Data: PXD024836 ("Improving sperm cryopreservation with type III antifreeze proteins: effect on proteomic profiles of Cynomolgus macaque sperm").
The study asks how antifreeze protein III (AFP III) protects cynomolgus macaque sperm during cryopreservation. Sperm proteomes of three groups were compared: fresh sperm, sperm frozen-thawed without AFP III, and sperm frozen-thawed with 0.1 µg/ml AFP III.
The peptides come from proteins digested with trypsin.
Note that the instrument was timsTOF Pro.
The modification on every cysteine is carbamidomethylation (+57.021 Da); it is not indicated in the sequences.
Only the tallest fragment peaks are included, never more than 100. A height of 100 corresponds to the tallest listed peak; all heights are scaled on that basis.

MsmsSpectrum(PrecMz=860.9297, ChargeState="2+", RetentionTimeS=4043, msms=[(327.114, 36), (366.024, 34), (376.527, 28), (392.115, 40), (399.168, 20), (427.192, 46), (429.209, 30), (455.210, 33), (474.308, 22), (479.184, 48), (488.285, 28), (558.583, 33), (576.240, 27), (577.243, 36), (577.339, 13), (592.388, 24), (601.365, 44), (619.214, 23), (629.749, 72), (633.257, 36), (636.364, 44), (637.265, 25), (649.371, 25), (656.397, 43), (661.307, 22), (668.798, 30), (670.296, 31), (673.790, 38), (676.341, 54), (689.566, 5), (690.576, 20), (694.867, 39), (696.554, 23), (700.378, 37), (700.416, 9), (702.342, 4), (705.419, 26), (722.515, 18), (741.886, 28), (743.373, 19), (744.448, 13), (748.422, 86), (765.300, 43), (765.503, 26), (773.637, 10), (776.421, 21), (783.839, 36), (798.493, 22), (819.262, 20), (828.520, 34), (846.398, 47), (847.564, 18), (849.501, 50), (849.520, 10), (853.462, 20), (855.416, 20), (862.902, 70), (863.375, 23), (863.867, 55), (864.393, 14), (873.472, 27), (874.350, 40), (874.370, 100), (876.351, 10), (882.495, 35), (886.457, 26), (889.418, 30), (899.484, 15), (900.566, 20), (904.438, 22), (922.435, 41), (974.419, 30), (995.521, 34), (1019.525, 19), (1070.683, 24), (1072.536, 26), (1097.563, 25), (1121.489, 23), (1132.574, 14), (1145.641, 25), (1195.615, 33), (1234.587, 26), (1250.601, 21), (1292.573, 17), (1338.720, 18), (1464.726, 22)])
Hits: no confident match
Neutral mass: 1719.845 Da